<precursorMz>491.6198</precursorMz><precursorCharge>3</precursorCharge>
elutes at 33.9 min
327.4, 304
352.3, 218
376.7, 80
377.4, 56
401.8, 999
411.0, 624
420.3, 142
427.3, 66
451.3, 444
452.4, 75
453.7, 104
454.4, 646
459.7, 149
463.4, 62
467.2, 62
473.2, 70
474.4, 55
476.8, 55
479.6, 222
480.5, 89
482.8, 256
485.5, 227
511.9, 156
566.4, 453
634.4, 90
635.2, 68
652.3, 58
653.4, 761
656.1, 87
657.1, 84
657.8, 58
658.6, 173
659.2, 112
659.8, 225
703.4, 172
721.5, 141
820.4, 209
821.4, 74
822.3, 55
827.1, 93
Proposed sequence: [+304.2071]-TEVSVSDK[+304.2071]
ID confidence: 99%
PTMs: a TMTpro tag on the N-terminus and a TMTpro tag on K8; Calculated mass: 1471.8379 Da; Source protein: N-acylneuraminate cytidylyltransferase (Cmas, Q99KK2); Stretches of unproven order: T1-V3
What each peak is: y3(2+) at 327.4, b4-H2O(2+) at 352.3, y4(2+) at 376.7, b5-H2O(2+) at 401.8, b5(2+) at 411.0, y5(2+) at 420.3, y1 at 451.3, y1 isotope at 452.4, b6(2+) at 454.4, b7(2+) at 511.9, y2 at 566.4, b3 at 634.4, y3 at 653.4, b4-H2O at 703.4, b4 at 721.5, b5 at 820.4, b5 isotope at 821.4

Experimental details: Sample from Mus musculus. Recorded for this sample: material: liver; mixed channels: liver from 8 mouse strains (129S1/SvImJ, A/J, C57BL/6J, CAST/EiJ, NOD/ShiLtJ, NZO/HlLtJ, PWK/PhJ, WSB/EiJ). The enzyme used for digestion was trypsin. The measurements used Orbitrap Eclipse as the mass spectrometer and CID for fragmentation. MS2 resolution: low (0.5 m/z tolerance).